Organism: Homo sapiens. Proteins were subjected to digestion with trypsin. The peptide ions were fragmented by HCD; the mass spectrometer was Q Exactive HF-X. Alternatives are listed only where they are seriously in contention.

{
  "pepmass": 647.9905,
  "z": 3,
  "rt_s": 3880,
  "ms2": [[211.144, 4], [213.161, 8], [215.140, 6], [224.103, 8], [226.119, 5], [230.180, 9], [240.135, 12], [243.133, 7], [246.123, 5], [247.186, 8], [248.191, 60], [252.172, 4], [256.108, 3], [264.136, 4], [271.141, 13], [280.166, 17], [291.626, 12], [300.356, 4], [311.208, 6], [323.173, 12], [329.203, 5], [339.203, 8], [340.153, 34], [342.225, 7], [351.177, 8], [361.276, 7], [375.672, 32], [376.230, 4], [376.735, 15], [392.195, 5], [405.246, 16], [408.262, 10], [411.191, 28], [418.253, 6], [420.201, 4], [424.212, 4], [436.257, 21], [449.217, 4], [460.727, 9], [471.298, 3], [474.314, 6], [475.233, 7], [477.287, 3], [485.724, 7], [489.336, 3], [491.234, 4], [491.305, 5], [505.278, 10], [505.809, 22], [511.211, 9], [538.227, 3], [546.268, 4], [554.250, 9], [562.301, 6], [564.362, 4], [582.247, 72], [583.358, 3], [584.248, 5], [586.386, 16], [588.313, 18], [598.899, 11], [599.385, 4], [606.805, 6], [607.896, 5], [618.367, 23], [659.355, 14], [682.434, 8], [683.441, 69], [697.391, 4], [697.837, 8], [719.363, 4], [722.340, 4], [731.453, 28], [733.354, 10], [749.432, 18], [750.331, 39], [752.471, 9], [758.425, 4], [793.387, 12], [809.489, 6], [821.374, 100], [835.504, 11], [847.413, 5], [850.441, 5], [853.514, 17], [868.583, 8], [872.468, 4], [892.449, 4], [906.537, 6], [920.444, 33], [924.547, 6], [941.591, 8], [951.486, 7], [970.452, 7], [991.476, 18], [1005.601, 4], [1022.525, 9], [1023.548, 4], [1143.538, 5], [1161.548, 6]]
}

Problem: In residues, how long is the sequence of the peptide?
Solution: 20 residues.

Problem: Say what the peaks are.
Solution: y2 +PK(+4) at 248.19 | y3 +I at 361.28 | y5 +GA at 489.34 | y6 +P at 586.39 | y7 +P at 683.44 | y7^2+ at 342.23 | y8 +S(ph) at 850.44 | y9 +T at 951.49 | y10 +A at 1022.53 | b4 at 351.18 | b5 +C(cam) at 511.21 | b5^2+ at 256.11 | b6 +A at 582.25 | b6^2+ at 291.63 | b7^2+ +P at 340.15 | b8 +A at 750.33 | b8^2+ at 375.67 | b9 +A at 821.37 | b9^2+ at 411.19 | b10 +V at 920.44 | b10^2+ at 460.73 | b11 +A at 991.48 | y2-18 at 230.18 | y8-98^2+ at 376.74 | y9-98 at 853.51 | y10-98 at 924.55 | b13-98 at 1161.55 | a6 at 554.25 | a8 at 722.34 | a10 at 892.45 | internal IP at 211.14 | internal PGA at 226.12 | internal APA at 240.14 | internal PPGA at 323.17 | internal PAAV at 339.20 | internal PPGAI at 436.26

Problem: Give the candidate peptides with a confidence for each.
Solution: HGGVC(cam)APAAVATS(ph)PPGAIPK(+4)
Match probability: 0.99

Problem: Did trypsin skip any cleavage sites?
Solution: None were missed.

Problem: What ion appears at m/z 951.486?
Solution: m/z 951.486 is assigned as y9, that is, the last 9 residues (TSPPGAIPK), charge 1+.

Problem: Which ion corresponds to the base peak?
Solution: Assignment for m/z 821.374: b9, i.e. the first 9 residues (HGGVCAPAA), charge 1+.